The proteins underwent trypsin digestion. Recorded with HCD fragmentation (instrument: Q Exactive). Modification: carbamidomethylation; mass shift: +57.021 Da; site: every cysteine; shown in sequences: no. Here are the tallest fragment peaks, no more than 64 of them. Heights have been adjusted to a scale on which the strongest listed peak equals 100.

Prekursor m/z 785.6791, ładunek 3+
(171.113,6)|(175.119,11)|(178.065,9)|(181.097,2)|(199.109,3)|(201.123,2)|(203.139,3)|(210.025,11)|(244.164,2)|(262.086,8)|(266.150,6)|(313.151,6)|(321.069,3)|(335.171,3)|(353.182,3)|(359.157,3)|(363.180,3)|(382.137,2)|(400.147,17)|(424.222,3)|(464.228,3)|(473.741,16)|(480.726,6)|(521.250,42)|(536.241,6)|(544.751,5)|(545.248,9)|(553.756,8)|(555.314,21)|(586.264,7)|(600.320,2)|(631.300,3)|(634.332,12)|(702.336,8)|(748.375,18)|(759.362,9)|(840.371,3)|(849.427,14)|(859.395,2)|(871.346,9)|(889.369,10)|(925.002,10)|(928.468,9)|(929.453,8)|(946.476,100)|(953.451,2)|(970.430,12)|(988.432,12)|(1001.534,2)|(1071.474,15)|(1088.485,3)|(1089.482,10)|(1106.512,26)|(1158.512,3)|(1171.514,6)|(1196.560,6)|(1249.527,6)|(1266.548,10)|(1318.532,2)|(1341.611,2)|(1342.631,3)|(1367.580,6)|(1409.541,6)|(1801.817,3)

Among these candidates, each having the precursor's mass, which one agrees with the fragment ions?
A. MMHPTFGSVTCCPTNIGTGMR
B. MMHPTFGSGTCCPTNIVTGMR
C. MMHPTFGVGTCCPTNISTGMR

A
Matched b and y fragment ions: 20 for A, 5 for B and 4 for C.

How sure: 0.99
Ion assignments: 175.119 y(1) | 363.180 y(3) | 464.228 y(4) | 521.250 y(5) | 634.332 y(6) | 748.375 y(7) | 849.427 y(8) | 946.476 y(9) | 473.741 y(9)(2+) | 1106.512 y(10) | 553.756 y(10)(2+) | 1266.548 y(11) | 1367.580 y(12) | 400.147 b(3) | 889.369 b(8) | 988.432 b(9) | 1089.482 b(10) | 545.248 b(10)(2+) | 1249.527 b(11) | 1409.541 b(12) | 928.468 y(9)-18 | 929.453 y(9)-17 | 1088.485 y(10)-18 | 544.751 y(10)-18(2+) | 382.137 b(3)-18 | 970.430 b(9)-18 | 1071.474 b(10)-18 | 536.241 b(10)-18(2+) | 171.113 int(IG) | 181.097 int(PT-18) | 199.109 int(PT) | 201.123 int(VT) | 262.086 int(TC) | 313.151 int(PTN) | 321.069 int(CC)